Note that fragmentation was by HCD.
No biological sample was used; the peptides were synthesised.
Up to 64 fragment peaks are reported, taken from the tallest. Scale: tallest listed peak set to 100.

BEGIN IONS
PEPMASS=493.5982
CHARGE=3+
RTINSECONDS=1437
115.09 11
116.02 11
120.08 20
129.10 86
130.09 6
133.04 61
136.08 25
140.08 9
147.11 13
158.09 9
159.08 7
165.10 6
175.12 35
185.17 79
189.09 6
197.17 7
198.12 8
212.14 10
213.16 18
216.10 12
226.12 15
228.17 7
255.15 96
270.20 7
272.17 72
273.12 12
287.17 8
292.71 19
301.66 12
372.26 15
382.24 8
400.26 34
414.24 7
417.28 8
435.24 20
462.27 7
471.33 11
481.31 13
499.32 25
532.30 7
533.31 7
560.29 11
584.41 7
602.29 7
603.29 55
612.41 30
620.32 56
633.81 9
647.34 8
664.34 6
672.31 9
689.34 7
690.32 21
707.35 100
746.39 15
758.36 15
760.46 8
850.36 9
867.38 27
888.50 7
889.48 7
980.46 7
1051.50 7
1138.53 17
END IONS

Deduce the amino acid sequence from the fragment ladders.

The precursor has m/z 493.5982 and charge 3+, which gives a neutral mass of 1477.773 Da.

y series (read from the C-terminus; start 19.018, water plus a proton):
y1 175.12: +156.10 = R
y2 272.17: +97.05 = P
y3 435.24: +163.07 = Y
y5 620.32: +185.08 = perhaps A + N, or G + Q (order unknown)
y6 707.35: +87.03 = S
y7 867.38: +160.03 = C(+57.02)
y8 980.46: +113.08 = L/I
y9 1051.50: +71.04 = A
y10 1138.53: +87.03 = S
Last y ion to whole peptide (MH+): 340.25 = a gap of unknown composition

b ladder from the N-terminus, baseline proton = 1.007:
b2 213.16: +212.15 = perhaps L/I + V (order unknown)
b ion 499.32: +286.16 = a gap of unknown composition
b ion 612.41: +113.09 = L/I

Given the precursor mass, the b ion at 213.16 and the y ion at 1138.53 break bonds that are 128.10 apart: K

What the steps support is [212.15 Da]KSALC(cam)S[185.08 Da]YPR; they leave the rest open. Leu and Ile weigh the same, so both are written L.

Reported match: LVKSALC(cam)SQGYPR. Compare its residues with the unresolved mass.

Gap 212.15 -> LV (212.152)
Gap 185.08 -> QG (185.080)
Calculated mass 1477.771 Da; observed 1477.773 Da.

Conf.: 99%
Annotated peaks: {"y1": 175.12, "y2": 272.17, "y3": 435.24, "y5": 620.32, "y6": 707.35, "y7": 867.38, "y8": 980.46, "y9": 1051.50, "y10": 1138.53, "y11^2": 633.81, "b2": 213.16, "b5": 499.32, "b6": 612.41, "y1-17": 158.09, "y2-17": 255.15, "y5-17": 603.29, "y6-18": 689.34, "y6-17": 690.32, "y7-17": 850.36, "b5-18": 481.31, "a2": 185.17, "a5": 471.33, "a6": 584.41, "SA internal": 159.08, "SQ internal": 216.10, "VK internal": 228.17, "SQG internal": 273.12, "KSA internal": 287.17, "KSAL internal": 400.26, "imm. C(cam)": 133.04, "imm. Y": 136.08}